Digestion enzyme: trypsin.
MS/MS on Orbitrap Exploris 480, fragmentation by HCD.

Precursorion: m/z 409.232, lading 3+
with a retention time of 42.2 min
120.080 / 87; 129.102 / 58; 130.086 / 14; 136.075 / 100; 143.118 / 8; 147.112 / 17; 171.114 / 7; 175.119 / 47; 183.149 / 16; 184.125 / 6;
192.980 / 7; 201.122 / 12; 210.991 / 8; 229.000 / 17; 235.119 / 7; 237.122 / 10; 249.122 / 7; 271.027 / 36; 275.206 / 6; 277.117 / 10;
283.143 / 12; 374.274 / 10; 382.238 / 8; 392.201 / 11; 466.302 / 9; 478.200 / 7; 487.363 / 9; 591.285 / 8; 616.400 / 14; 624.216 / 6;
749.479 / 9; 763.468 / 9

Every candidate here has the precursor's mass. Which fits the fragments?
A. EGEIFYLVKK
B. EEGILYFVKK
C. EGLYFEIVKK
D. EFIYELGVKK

C
Matched b and y ions per candidate: 4 for A, 3 for B, 7 for C and 4 for D.

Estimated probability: 99%
Fragment annotation: {"Imm-Y": 136.08, "Imm-F": 120.08, "y1-H2O": 129.10, "y1": 147.11, "y5": 616.40, "y1-NH3": 130.09, "y3": 374.27, "internal FE": 277.12, "y4": 487.36, "y6": 763.47, "internal GL-CO": 143.12, "y6²⁺": 382.24, "internal FE-CO": 249.12, "internal GL": 171.11, "y2": 275.21}